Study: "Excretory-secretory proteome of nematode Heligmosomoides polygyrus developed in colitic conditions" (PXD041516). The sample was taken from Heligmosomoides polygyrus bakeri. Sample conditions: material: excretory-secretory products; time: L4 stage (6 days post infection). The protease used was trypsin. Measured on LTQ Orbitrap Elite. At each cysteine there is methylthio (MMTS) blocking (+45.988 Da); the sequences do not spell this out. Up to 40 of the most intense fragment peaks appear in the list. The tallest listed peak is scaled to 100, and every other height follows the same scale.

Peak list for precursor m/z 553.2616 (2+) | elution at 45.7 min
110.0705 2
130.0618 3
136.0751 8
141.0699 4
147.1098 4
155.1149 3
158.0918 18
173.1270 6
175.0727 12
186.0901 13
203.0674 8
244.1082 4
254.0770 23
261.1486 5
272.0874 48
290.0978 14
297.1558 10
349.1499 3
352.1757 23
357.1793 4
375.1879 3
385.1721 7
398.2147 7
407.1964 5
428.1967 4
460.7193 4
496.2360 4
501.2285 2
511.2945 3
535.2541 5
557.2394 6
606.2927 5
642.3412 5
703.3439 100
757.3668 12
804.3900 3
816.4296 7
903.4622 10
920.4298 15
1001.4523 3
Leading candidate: DSSLPAQMEK
How sure: 0.99
Alternative assignments: none found
Mods: none | Error: -3.1 ppm | Bond coverage: 6 of 9 | Neutral mass: 1104.509 Da
Assigned peaks: a2 175.0727, b2 203.0674, b3-H2O 272.0874, b3 290.0978, internal PAQ 297.1558, y6(2+) 352.1757, b4-H2O 385.1721, y3 407.1964, internal PAQM 428.1967, y4 535.2541, internal PAQME 557.2394, y5 606.2927, y6 703.3439, y7 816.4296, y8 903.4622